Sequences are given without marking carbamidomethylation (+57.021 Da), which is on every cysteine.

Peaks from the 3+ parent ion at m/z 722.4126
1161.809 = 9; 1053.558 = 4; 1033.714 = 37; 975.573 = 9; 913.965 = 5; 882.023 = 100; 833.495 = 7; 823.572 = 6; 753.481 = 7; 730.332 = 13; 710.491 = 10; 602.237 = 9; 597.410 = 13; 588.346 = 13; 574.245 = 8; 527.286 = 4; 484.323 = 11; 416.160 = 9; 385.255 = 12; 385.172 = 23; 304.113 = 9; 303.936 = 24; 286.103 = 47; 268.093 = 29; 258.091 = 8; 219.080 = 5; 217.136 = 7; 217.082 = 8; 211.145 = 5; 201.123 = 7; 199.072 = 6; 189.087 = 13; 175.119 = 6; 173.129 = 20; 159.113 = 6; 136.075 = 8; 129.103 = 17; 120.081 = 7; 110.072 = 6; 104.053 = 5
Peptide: DTSVPCSAWKPLLLIVPLR, probability 99%
Monoisotopic mass: 2164.2078 Da; Bond coverage: 13 of 18; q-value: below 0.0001; Precursor neutral mass: 2164.216 Da; Order not shown by the fragments: D1-T2, S7-W9, P11-L12, P17-L18
What each peak is:
- 175.119: y1+
- 385.255: y3+
- 484.323: y4+
- 597.410: y5+
- 710.491: y6+
- 823.572: y7+
- 1033.714: y9+
- 1161.809: y10+
- 753.481: y13++
- 833.495: y14++
- 882.023: y15++
- 217.082: b2+
- 304.113: b3+
- 199.072: b2-H2O+
- 286.103: b3-H2O+
- 385.172: b4-H2O+
- 189.087: a2+
- 211.145: int. PL
- 258.091: int. PC
- 416.160: int. PCSA
- 602.237: int. PCSAW
- 730.332: int. PCSAWK

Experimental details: Derived from Mus musculus. The digestion used trypsin. Which instrument and fragmentation? Q Exactive HF-X and HCD.